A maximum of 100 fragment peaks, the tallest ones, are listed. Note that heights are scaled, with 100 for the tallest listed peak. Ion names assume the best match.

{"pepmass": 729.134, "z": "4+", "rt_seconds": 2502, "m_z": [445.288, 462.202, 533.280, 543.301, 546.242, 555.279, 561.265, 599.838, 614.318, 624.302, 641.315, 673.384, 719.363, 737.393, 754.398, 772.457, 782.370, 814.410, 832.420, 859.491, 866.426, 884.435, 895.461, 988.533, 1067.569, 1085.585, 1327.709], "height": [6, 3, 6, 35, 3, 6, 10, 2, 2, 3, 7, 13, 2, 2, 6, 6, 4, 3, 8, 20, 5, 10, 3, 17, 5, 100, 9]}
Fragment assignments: 673.384 = y6 | 772.457 = y7 | 859.491 = y8 | 988.533 = y9 | 1085.585 = y10 | 543.301 = y10 2+ | 599.838 = y11 2+ | 1327.709 = y12 | 462.202 = b4 | 561.265 = b5 | 832.420 = b8 | 1067.569 = y10-H2O | 814.410 = b8-H2O | 555.279 = internal PQLTD | 641.315 = internal PESVEV
What it could be:
#1 FEQGVIGTPQLTDSIEIPESVEVLGQK - probable
Mods: none
Monoisotopic mass: 2912.5019 Da
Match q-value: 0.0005
Observed mass: 2912.507 Da
Residues the ladder does not order: F1-G4, I6-T8, P9-I15, E22-K27

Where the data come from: Organism: Arabidopsis thaliana. Recorded for this sample: strain: Col-0; time: 2.5 weeks growth; medium: soil, 16 hour photoperiod. Proteins were cut into peptides with trypsin. The data come from Q Exactive.